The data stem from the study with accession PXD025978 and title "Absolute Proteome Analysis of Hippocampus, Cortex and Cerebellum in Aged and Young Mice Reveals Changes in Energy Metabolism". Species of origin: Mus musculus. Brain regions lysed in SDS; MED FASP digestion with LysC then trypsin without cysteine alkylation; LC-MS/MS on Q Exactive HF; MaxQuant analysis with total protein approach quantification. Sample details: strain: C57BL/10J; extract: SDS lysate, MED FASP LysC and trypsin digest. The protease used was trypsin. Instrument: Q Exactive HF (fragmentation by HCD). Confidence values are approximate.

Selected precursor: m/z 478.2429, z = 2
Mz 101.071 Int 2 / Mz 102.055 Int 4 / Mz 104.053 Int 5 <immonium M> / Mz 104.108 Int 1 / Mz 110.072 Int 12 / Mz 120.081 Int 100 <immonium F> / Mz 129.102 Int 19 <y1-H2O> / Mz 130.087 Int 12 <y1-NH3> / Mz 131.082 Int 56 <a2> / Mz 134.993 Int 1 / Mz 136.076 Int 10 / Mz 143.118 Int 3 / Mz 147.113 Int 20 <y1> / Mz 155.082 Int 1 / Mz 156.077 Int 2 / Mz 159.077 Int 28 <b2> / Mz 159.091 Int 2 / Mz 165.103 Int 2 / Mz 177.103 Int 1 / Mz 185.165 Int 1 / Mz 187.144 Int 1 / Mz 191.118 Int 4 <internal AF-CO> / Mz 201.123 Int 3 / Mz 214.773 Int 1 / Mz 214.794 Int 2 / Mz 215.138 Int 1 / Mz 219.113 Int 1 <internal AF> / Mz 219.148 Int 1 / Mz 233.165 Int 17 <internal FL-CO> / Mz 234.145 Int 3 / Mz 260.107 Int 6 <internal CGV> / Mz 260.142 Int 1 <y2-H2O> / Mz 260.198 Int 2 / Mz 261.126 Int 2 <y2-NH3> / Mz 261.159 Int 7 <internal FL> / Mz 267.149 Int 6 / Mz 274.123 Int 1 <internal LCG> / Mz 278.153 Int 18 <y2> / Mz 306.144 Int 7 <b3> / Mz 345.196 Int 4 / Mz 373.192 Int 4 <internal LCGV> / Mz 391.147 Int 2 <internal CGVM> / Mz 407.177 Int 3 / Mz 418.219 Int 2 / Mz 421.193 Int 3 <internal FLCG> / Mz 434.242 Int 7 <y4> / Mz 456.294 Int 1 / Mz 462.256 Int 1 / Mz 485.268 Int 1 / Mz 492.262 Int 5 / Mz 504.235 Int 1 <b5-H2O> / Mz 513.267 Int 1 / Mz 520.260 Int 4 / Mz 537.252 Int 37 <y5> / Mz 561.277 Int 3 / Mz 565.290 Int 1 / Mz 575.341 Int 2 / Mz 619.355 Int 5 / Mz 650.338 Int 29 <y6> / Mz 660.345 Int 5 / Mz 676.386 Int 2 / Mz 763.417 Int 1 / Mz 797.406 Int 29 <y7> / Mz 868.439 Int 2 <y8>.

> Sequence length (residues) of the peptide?
9 residues.

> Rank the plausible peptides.
SAFLCGVMK, probability 99%

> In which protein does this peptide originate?
Heterogeneous nuclear ribonucleoprotein Q (Syncrip, Q7TMK9), residues 92 to 100 (shared; other genes: 1).

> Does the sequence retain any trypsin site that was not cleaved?
It has none.